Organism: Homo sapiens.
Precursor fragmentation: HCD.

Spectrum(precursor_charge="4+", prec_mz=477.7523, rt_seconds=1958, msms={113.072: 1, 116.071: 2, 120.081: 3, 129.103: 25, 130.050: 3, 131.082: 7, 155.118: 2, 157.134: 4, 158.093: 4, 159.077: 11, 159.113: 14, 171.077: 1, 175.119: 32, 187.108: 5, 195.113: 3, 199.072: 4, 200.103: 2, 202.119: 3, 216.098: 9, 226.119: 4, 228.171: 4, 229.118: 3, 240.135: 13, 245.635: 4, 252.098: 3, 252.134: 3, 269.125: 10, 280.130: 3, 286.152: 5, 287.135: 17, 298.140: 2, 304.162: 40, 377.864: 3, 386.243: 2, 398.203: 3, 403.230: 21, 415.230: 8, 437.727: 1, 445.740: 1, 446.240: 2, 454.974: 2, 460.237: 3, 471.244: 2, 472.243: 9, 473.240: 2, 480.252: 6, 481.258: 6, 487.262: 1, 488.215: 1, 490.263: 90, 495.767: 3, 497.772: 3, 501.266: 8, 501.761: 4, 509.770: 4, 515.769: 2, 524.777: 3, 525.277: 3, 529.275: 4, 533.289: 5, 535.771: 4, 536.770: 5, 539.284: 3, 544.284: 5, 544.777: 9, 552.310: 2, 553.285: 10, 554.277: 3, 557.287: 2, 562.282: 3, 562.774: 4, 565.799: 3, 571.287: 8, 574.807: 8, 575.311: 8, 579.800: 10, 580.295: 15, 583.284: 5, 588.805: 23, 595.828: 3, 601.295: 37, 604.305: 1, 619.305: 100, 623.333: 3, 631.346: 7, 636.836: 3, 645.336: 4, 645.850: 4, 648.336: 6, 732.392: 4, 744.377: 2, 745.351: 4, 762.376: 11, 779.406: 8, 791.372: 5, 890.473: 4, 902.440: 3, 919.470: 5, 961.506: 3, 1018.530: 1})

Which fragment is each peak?
175.119 is y1, 304.162 is y2, 403.230 is y3, 202.119 is y3++, 490.263 is y4, 245.635 is y4++, 619.305 is y5, 732.392 is y6, 159.077 is b2, 386.243 is b4, 501.266 is b5, 648.336 is b6, 762.376 is b7, 890.473 is b8, 445.740 is b8++, 553.285 is b10++, 588.805 is b11++, 158.093 is y1-NH3, 286.152 is y2-H2O, 287.135 is y2-NH3, 601.295 is y5-H2O, 240.135 is b3-H2O, 744.377 is b7-H2O, 745.351 is b7-NH3, 480.252 is b9-H2O++, 544.284 is b10-H2O++, 544.777 is b10-NH3++, 579.800 is b11-H2O++, 580.295 is b11-NH3++, 636.836 is b12-NH3++, 131.082 is a2, 159.113 is int(SV-CO), 187.108 is int(SV), 200.103 is int(QA), 216.098 is int(SQ), 228.171 is int(VK), 229.118 is int(VE), 415.230 is int(KSQA), 120.081 is F immonium

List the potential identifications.
- ASVKDFNKSQAIESVER, 99%

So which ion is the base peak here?
The peak at m/z 619.305 is y5: the last 5 residues (ESVER), charge 1+.

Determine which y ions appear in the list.
y1, y2, y3, y4, y5 and y6.

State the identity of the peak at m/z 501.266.
The ion b5 gives the peak at m/z 501.266; it corresponds to the first 5 residues (ASVKD), charge 1+.

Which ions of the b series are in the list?
b2, b4, b5, b6, b7, b8, b10 and b11.